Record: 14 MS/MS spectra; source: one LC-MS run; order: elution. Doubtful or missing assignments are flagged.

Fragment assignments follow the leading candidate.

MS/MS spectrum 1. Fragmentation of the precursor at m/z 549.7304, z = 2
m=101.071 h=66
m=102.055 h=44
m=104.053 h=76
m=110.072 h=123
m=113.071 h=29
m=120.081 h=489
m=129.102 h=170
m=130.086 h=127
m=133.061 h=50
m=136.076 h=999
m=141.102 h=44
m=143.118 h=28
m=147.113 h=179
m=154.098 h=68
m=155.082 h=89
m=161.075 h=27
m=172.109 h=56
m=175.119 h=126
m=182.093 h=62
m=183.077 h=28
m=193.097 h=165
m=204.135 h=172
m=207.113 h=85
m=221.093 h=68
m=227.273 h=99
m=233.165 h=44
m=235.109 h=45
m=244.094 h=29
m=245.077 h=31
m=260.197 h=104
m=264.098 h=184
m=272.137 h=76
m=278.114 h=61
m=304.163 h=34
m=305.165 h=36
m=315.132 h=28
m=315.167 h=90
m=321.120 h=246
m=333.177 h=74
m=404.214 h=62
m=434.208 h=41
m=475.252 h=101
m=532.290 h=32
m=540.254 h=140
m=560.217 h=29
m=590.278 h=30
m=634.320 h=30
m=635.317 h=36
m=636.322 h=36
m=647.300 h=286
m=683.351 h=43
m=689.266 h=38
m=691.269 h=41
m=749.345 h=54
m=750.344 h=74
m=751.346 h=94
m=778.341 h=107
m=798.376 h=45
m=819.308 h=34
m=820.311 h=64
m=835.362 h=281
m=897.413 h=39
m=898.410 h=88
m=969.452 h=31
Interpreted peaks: y1 +K = 147.113 | y2 +G = 204.135 | y3 +E = 333.177 | y4 +A = 404.214 | y5 +A = 475.252 | y6 +D = 590.278 | y7 +G = 647.300 | y8 +M = 778.341 | y9 +G = 835.362 | b2 +(carb)-GY = 264.098 | b3 +G = 321.120 | y1-H2O = 129.102 | y1-NH3 = 130.086 | y3-H2O = 315.167 | int YG-CO = 193.097 | int YG = 221.093 | int GDA = 244.094 | int GDAA = 315.132 | Imm-E = 102.055 | Imm-M = 104.053 | Imm-Y = 136.076
Shortlist:
* (carb)-GYGMGDAAEGK	0.85
Bond coverage: 9 of 10 | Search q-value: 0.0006

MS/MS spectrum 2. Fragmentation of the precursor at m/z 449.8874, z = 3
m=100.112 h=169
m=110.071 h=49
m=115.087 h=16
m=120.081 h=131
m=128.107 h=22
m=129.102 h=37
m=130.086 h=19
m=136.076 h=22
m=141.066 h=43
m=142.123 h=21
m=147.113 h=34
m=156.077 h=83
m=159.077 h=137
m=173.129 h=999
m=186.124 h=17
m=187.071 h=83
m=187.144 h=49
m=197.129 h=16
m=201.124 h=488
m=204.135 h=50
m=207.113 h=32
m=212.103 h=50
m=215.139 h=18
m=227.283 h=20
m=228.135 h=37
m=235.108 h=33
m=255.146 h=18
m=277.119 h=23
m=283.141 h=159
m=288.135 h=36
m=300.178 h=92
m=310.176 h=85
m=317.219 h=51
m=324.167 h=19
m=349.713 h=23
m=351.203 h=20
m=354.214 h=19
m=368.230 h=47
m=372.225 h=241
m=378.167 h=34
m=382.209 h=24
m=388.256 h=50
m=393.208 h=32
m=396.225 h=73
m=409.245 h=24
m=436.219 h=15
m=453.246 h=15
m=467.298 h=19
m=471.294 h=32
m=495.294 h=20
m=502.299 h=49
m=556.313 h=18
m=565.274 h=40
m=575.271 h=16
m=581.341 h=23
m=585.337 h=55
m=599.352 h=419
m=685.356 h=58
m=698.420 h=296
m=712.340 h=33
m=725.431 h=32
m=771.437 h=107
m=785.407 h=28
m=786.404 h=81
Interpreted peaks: -
Shortlist: no peptide assigned

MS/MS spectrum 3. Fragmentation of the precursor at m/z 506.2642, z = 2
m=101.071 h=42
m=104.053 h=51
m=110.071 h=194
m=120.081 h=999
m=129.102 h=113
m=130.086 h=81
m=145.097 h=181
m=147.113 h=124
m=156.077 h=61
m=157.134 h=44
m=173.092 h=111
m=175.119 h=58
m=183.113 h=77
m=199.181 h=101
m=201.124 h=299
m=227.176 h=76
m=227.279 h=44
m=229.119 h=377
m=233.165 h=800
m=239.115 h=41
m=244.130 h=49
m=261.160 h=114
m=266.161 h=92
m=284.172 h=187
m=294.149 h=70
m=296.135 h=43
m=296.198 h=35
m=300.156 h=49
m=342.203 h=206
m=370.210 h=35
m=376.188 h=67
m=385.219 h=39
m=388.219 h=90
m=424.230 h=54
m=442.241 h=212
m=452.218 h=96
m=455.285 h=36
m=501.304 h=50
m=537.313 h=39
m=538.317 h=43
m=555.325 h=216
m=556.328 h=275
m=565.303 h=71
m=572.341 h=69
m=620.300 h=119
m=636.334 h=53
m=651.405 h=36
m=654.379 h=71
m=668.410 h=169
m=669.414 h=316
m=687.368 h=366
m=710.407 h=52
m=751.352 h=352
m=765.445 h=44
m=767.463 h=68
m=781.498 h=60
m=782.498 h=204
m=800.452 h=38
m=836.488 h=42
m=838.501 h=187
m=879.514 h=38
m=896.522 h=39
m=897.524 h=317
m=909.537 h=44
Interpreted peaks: y1 +K = 147.113 | y2 +M(ox) = 294.149 | y4 +GT = 452.218 | y5 +L = 565.303 | y6 +A = 636.334 | b2 +FI = 261.160 | b3 +D = 376.188 | y1-H2O = 129.102 | y1-NH3 = 130.086 | y4-CH4SO = 388.219 | y5-CH4SO = 501.304 | y6-CH4SO = 572.341 | y7-CH4SO = 687.368 | y8-CH4SO = 800.452 | a2 = 233.165 | int IDA = 300.156 | Imm-M = 104.053 | Imm-F = 120.081
Shortlist:
* FIDALGTM(ox)K	0.90
Bond coverage: 6 of 8 | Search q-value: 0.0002 | Cleavage: one end was not made by the enzyme

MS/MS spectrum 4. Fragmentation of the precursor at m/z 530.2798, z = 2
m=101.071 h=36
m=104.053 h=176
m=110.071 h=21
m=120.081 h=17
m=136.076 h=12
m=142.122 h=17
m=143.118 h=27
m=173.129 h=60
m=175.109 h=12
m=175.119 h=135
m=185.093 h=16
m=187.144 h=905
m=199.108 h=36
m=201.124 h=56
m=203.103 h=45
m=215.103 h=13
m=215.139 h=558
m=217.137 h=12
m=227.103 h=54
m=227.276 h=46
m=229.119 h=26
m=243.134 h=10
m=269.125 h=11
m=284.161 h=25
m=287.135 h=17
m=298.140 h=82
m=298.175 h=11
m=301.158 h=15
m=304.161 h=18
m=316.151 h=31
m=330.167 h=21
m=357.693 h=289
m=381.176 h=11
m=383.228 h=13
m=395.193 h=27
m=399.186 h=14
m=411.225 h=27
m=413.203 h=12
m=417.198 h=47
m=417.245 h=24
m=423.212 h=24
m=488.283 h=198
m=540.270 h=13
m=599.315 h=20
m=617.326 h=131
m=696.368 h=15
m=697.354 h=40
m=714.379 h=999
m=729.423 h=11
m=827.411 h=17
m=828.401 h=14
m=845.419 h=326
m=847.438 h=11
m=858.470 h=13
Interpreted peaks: y1 +R = 175.119 | y2 +E = 304.161 | y3 +L = 417.245 | y4 +A = 488.283 | y5 +E = 617.326 | y6 +P = 714.379 | y6²⁺ = 357.693 | y7 +M = 845.419 | y7²⁺ = 423.212 | b2 +TL = 215.139 | y2-NH3 = 287.135 | y5-H2O = 599.315 | y6-H2O = 696.368 | y6-NH3 = 697.354 | y7-H2O = 827.411 | y7-NH3 = 828.401 | a2 = 187.144 | int PE-CO = 199.108 | int PE = 227.103 | int LE = 243.134 | int PEA = 298.140 | int PEAL = 411.225 | int PEALE = 540.270 | Imm-M = 104.053
Shortlist:
* TLMPEALER	0.99
Bond coverage: 7 of 8 | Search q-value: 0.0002 | Cleavage: one end was not made by the enzyme

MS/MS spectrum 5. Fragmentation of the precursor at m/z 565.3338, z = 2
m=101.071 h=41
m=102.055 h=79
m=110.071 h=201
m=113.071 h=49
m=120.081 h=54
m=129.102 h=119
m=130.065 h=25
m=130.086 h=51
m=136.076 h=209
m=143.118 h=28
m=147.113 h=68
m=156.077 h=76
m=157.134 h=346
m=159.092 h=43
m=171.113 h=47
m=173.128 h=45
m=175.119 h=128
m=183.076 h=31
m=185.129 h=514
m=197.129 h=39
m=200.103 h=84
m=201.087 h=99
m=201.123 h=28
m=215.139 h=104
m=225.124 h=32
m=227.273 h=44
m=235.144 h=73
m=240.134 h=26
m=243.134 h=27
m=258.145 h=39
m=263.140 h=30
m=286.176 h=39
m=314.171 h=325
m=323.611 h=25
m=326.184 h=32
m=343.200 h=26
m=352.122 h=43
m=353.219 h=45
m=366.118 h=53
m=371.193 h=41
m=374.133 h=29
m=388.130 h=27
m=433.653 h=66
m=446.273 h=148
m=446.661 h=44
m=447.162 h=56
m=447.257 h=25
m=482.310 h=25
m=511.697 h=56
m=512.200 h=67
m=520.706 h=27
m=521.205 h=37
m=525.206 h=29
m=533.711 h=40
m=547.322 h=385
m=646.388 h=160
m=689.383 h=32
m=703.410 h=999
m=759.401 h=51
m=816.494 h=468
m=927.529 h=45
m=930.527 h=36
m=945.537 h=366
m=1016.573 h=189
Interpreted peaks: y1 +R = 175.119 | y4 +GTL = 446.273 | y5 +T = 547.322 | y6 +V = 646.388 | y7 +G = 703.410 | y8 +L = 816.494 | y9 +E = 945.537 | y10 +A = 1016.573 | b2 +LA = 185.129 | b3 +E = 314.171 | y7-H2O²⁺ = 343.200 | y9-H2O = 927.529 | a2 = 157.134 | a3 = 286.176 | int LG-CO = 143.118 | int LG = 171.113 | int VT-CO = 173.128 | int AE-H2O = 183.076 | int TL-H2O = 197.129 | int AE = 201.087 | int VT = 201.123 | int TL = 215.139 | int EL-H2O = 225.124 | int GVT-H2O = 240.134 | int EL = 243.134 | int GVT = 258.145 | int AELG = 371.193 | Imm-E = 102.055
Shortlist:
* LAELGVTGTLR	0.99
Bond coverage: 8 of 10 | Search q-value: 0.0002 | Cleavage: one end was not made by the enzyme

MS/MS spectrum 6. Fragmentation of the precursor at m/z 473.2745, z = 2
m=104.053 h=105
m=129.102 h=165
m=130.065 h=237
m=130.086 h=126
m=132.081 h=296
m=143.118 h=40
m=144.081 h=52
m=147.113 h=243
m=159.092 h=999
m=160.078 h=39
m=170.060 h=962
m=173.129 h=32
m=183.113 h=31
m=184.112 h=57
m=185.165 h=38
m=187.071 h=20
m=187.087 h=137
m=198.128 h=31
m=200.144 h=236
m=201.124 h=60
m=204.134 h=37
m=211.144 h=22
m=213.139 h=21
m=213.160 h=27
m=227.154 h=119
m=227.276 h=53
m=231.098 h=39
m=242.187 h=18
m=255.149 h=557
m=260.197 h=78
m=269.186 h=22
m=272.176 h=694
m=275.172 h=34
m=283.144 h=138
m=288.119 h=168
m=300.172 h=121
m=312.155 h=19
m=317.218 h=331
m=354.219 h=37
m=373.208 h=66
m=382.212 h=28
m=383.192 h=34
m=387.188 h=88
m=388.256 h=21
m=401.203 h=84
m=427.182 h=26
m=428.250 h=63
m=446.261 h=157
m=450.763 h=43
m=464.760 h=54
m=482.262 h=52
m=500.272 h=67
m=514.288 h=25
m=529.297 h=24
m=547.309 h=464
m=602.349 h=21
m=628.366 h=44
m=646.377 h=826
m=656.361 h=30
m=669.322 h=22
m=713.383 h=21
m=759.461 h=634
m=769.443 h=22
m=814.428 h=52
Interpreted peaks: y1 +K = 147.113 | y2 +L = 260.197 | y3 +G = 317.218 | y4 +E = 446.261 | y5 +T = 547.309 | y6 +V = 646.377 | y7 +L = 759.461 | b2 +WL = 300.172 | y1-H2O = 129.102 | y1-NH3 = 130.086 | y2-H2O = 242.187 | y4-H2O = 428.250 | y5-H2O = 529.297 | y6-H2O = 628.366 | a2 = 272.176 | p-NH3²⁺ = 464.760 | int VT-CO = 173.129 | int VT-H2O = 183.113 | int LV-CO = 185.165 | int EG = 187.071 | int VT = 201.124 | int LV = 213.160 | int TE = 231.098 | int TEG = 288.119 | int VTEG = 387.188 | int TEGL = 401.203 | Imm-W = 159.092
Shortlist:
* WLVTEGLK	0.99
Bond coverage: 7 of 7 | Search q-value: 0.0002

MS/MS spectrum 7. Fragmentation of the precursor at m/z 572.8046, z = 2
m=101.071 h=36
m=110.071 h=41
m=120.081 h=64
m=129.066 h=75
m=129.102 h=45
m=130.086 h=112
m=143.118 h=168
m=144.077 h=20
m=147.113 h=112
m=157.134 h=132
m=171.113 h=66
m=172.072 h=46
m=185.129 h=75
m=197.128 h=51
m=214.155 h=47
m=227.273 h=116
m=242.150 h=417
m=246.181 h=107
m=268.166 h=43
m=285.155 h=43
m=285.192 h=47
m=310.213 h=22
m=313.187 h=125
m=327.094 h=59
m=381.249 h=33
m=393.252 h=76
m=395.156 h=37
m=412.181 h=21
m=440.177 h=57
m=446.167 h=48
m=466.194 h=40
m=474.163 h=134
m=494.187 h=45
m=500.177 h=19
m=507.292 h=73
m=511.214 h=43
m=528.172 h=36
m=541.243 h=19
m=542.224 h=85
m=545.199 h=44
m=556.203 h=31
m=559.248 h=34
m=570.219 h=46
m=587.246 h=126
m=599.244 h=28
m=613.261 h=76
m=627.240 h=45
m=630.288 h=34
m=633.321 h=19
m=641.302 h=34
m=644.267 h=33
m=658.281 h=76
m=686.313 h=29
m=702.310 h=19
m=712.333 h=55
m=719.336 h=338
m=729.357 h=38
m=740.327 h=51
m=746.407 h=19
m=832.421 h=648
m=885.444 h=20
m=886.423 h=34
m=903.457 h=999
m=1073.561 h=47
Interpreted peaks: y1 +K = 147.113 | y2 +V = 246.181 | y3 +F = 393.252 | y4 +N = 507.292 | y6 +N(-nh3)D = 719.336 | y7 +L = 832.421 | y8 +A = 903.457 | y10 +GI = 1073.561 | b2 +AG = 129.066 | b3 +I = 242.150 | b4 +A = 313.187 | y1-H2O = 129.102 | y1-NH3 = 130.086 | y6-NH3 = 702.310 | y8-H2O = 885.444 | y8-NH3 = 886.423 | a2 = 101.071 | a3 = 214.155 | a4 = 285.192 | int GI-CO = 143.118 | int IA-CO = 157.134 | int GI = 171.113 | int IA = 185.129 | int N(-nh3)DN = 327.094 | int LN(-nh3)DN = 440.177 | int N(-nh3)DNF = 474.163 | Imm-F = 120.081
Shortlist:
* AGIALN(-nh3)DNFVK	0.70

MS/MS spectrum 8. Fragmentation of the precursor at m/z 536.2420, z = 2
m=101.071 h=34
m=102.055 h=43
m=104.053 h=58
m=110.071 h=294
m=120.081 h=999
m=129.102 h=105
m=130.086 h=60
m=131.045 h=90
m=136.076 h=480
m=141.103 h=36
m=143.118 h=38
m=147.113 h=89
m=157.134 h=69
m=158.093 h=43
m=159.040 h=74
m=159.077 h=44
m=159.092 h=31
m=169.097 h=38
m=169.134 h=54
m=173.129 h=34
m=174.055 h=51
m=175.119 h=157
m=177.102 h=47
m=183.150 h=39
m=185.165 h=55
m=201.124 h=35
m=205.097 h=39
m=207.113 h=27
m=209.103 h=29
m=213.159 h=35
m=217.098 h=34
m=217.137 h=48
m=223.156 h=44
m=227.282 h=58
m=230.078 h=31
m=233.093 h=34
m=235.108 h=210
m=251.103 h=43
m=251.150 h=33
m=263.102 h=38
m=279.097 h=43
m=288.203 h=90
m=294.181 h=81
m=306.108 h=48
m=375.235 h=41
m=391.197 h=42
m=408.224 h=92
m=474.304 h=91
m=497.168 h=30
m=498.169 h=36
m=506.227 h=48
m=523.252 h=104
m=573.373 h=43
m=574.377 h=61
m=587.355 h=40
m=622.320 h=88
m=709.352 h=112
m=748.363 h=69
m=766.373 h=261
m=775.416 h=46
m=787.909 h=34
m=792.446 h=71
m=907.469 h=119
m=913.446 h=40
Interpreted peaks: y1 +K = 147.113 | y2 +F = 294.181 | y3 +N = 408.224 | y4 +D = 523.252 | y5 +V = 622.320 | y6 +S = 709.352 | y7 +G = 766.373 | y8 +F = 913.446 | b1 +(carb)-D = 159.040 | b2 +F = 306.108 | y1-H2O = 129.102 | y1-NH3 = 130.086 | y3-NH3 = 391.197 | y4-NH3 = 506.227 | y7-H2O = 748.363 | a1 = 131.045 | int FG-CO = 177.102 | int FG = 205.097 | int DN = 230.078 | Imm-F = 120.081
Shortlist:
* (carb)-DFGSVDNFK	0.85
Bond coverage: 8 of 8 | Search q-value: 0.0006

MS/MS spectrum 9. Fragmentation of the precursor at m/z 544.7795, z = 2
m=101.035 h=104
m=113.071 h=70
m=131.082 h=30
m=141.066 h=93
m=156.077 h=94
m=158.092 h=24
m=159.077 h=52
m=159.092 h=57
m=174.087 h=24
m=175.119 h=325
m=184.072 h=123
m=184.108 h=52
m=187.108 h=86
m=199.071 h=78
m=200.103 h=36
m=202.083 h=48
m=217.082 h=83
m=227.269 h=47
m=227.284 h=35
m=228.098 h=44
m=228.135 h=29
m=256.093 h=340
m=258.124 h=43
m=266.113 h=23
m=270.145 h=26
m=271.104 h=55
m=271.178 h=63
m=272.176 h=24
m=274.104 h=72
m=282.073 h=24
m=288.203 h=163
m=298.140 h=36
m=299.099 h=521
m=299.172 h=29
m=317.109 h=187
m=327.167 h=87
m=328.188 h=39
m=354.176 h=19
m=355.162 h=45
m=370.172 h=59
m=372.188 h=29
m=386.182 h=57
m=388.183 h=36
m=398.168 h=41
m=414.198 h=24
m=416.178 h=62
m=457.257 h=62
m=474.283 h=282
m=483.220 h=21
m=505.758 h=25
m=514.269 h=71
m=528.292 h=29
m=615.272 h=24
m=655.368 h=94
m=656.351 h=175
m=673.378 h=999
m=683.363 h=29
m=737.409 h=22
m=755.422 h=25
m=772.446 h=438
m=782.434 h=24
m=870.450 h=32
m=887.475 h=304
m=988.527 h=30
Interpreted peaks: y1 +R = 175.119 | y2 +I = 288.203 | y3 +W = 474.283 | y5 +QA = 673.378 | y6 +V = 772.446 | y7 +D = 887.475 | y8 +T = 988.527 | b1 +(carb)-G = 101.035 | b2 +T = 202.083 | b3 +D = 317.109 | b4 +V = 416.178 | b6 +QA = 615.272 | y1-NH3 = 158.092 | y2-NH3 = 271.178 | y3-NH3 = 457.257 | y4-NH3 = 528.292 | y5-NH3 = 656.351 | y6-NH3 = 755.422 | y7-NH3 = 870.450 | b2-H2O = 184.072 | b3-H2O = 299.099 | b4-H2O = 398.168 | a2 = 174.087 | a4 = 388.183 | int TD-H2O = 199.071 | int QA = 200.103 | int TD = 217.082 | int VQ = 228.135 | int AW = 258.124 | int VQA = 299.172 | int QAW = 386.182 | int DVQA = 414.198 | Imm-W = 159.092
Shortlist:
* (carb)-GTDVQAWIR	0.90
Bond coverage: 7 of 8 | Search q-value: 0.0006

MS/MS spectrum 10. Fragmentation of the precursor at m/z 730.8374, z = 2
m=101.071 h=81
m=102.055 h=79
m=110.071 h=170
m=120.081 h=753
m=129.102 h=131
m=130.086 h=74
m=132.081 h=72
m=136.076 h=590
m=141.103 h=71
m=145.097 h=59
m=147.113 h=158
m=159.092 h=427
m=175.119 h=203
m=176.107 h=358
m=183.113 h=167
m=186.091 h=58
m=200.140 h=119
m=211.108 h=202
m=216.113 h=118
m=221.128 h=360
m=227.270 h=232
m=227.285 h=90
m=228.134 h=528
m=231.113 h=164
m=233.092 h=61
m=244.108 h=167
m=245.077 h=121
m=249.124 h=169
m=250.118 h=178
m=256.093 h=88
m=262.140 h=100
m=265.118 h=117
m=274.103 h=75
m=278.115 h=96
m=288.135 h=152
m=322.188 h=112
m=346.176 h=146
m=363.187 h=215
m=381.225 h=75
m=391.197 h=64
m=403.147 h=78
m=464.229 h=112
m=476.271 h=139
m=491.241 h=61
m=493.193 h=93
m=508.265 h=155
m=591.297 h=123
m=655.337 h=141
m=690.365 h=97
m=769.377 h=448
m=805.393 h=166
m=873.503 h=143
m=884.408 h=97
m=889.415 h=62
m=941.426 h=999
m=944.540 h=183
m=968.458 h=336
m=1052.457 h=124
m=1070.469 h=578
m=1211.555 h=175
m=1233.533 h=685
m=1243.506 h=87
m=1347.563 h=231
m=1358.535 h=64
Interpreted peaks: y1 +R = 175.119 | y2 +F = 322.188 | y3 +W = 508.265 | y4 +F = 655.337 | y5 +N = 769.377 | y6 +D = 884.408 | y7 +G = 941.426 | y8 +E = 1070.469 | y9 +Y = 1233.533 | y10 +N = 1347.563 | b2 +IN = 228.134 | b3 +Y = 391.197 | y3-NH3 = 491.241 | y8-H2O = 1052.457 | b2-NH3 = 211.108 | a2 = 200.140 | int NY-CO = 250.118 | int NY = 278.115 | Imm-E = 102.055 | Imm-F = 120.081 | Imm-Y = 136.076 | Imm-W = 159.092
Shortlist:
* INYEGDNFWFR	0.99
Bond coverage: 10 of 10 | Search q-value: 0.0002 | Cleavage: one end was not made by the enzyme

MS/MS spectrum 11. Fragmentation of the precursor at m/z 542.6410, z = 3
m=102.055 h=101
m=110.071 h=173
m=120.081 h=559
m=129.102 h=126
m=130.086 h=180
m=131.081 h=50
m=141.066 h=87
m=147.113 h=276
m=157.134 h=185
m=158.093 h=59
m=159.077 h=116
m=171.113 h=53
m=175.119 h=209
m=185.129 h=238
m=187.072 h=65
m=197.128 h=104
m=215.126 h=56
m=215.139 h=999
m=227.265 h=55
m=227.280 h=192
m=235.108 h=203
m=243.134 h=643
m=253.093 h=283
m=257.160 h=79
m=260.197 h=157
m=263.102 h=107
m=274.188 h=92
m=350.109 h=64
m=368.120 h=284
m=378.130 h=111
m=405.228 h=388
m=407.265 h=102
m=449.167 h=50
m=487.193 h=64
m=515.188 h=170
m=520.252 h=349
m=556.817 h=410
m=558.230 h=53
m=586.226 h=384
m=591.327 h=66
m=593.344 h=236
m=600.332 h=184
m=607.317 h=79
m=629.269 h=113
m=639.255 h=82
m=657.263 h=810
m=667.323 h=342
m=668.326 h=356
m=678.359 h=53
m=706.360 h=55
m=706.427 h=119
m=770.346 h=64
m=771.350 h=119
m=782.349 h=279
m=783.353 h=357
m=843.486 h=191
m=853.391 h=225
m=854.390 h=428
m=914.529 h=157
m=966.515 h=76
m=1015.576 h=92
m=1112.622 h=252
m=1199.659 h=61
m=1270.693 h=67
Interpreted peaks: y1 +K = 147.113 | y2 +L = 260.197 | y3 +F = 407.265 | y4 +W = 593.344 | y5 +I = 706.427 | y6 +H = 843.486 | y7 +A = 914.529 | y8 +T = 1015.576 | y9 +P = 1112.622 | y9²⁺ = 556.817 | y10 +S = 1199.659 | y10²⁺ = 600.332 | y11 +A = 1270.693 | b2 +IE = 243.134 | y1-H2O = 129.102 | y1-NH3 = 130.086 | y10-H2O²⁺ = 591.327 | a2 = 215.139 | Imm-E = 102.055 | Imm-H = 110.071 | Imm-F = 120.081
Shortlist:
* IELASPTAHIWFLK	0.99
Bond coverage: 12 of 13 | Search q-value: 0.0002 | Cleavage: one end was not made by the enzyme

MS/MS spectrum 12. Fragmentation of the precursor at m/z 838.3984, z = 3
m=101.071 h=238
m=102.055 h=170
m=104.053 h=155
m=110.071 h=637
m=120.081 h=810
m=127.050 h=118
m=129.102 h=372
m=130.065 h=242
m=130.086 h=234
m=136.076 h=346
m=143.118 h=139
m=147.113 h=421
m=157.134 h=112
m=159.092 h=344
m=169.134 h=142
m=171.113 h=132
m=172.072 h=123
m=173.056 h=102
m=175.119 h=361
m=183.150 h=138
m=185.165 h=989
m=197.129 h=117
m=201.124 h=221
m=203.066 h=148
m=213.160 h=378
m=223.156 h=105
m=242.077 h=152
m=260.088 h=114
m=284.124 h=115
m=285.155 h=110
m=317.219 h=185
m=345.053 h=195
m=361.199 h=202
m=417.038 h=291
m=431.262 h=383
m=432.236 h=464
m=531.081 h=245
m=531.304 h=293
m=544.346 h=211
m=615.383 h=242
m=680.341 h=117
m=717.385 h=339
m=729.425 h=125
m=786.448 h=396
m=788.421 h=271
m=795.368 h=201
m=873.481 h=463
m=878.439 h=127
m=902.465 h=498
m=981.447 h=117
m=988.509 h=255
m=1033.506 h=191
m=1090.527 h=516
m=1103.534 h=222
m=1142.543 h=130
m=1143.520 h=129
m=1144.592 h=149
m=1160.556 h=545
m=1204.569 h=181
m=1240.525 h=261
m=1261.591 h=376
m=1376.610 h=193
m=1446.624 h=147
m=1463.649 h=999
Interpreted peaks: y1 +K = 147.113 | y3 +GI = 317.219 | y4 +N = 431.262 | y5 +I = 544.346 | y6 +A = 615.383 | y7 +N = 729.425 | y8 +G = 786.448 | y9 +S = 873.481 | y10 +D = 988.509 | y11 +D = 1103.534 | y12 +G = 1160.556 | b2 +IG = 171.113 | b6 = 680.341 | b7 +D = 795.368 | b8 +W = 981.447 | b11 +GSD = 1240.525 | y1-H2O = 129.102 | y1-NH3 = 130.086 | y12-H2O = 1142.543 | y12-NH3 = 1143.520 | a2 = 143.118 | int GSD-H2O = 242.077 | int GSD = 260.088 | int ING = 285.155 | Imm-F = 120.081 | Imm-W = 159.092
Shortlist:
* IGFTNFDWGSDLGDDSGNAINGIK	0.90
Bond coverage: 16 of 23 | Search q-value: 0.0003 | Cleavage: one end was not made by the enzyme

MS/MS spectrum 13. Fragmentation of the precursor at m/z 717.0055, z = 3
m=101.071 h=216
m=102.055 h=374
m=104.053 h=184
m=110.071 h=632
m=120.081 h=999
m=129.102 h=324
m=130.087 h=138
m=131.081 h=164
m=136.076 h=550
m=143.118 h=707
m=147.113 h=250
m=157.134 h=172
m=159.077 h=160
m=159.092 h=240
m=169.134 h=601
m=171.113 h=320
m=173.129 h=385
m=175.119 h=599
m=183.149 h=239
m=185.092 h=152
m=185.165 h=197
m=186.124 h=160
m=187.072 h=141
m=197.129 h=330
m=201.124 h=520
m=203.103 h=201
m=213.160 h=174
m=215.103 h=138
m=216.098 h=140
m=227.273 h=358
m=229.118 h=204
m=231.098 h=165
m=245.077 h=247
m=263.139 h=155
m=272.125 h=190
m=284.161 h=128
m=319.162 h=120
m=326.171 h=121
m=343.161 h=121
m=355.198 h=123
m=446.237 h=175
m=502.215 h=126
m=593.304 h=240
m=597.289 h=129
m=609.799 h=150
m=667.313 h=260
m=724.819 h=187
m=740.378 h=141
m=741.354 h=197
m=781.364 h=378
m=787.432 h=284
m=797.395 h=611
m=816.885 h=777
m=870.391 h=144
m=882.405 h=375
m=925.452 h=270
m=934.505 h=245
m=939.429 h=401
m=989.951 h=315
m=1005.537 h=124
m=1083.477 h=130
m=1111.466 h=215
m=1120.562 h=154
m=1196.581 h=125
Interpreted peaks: y1 +R = 175.119 | y4 +GVD = 446.237 | y5 +F = 593.304 | y6 +F = 740.378 | y7 +G = 797.395 | y8 +Q = 925.452 | y12²⁺ = 667.313 | y13²⁺ +D = 724.819 | y14²⁺ +L = 781.364 | y15²⁺ +A = 816.885 | y16²⁺ +M = 882.405 | y17²⁺ +N = 939.429 | y18²⁺ +T = 989.951 | b2 +GL = 171.113 | b11 = 1111.466 | a2 = 143.118 | a11 = 1083.477 | int SA-CO = 131.081 | int SA = 159.077 | int LD-CO = 201.124 | int VD = 215.103 | int TN = 216.098 | int LD = 229.118 | int GVD = 272.125 | Imm-Q = 101.071 | Imm-M = 104.053 | Imm-F = 120.081
Shortlist:
* GLTNMALDDSALQGFFGVDR + a sodium ion in place of a proton (+21.982 Da) (site open)	0.90

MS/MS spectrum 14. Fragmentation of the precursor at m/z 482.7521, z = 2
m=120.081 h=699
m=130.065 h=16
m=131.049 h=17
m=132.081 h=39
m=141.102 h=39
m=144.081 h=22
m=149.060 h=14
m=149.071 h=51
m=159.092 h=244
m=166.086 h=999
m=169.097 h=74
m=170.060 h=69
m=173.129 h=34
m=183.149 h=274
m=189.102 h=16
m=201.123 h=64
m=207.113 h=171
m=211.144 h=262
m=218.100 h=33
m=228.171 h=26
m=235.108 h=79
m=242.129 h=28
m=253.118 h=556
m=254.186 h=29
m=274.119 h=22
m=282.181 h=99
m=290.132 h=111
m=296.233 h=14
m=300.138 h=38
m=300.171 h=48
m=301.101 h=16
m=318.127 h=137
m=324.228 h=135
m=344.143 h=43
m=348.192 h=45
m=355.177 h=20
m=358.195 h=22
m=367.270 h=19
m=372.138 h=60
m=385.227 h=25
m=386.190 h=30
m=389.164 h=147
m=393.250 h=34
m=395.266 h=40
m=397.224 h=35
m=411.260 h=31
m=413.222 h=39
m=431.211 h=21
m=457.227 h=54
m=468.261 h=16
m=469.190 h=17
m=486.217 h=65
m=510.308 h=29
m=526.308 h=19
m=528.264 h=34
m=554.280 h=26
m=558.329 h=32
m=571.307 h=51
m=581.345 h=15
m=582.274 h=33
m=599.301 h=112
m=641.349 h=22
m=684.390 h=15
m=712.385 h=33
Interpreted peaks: y1 +F = 166.086 | y2 +S = 253.118 | b2 +WM = 318.127 | b3 +A = 389.164 | b4 +P = 486.217 | b5 +I = 599.301 | b6 +L = 712.385 | y2-H2O = 235.108 | y3-H2O = 348.192 | y5-H2O = 558.329 | a2 = 290.132 | a5 = 571.307 | a6 = 684.390 | int AP-CO = 141.102 | int AP = 169.097 | int LS-CO = 173.129 | int PI-CO = 183.149 | int LS = 201.123 | int PI = 211.144 | int API = 282.181 | int MAP = 300.138 | int PIL = 324.228 | int APIL = 395.266 | int PILS = 411.260 | int MAPI = 413.222 | Imm-F = 120.081 | Imm-W = 159.092
Shortlist:
* WMAPILSF	0.99
Bond coverage: 6 of 7 | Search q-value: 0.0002 | Cleavage: one end was not made by the enzyme

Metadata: Enzyme used for proteolysis: trypsin. Peptide fragmentation: HCD.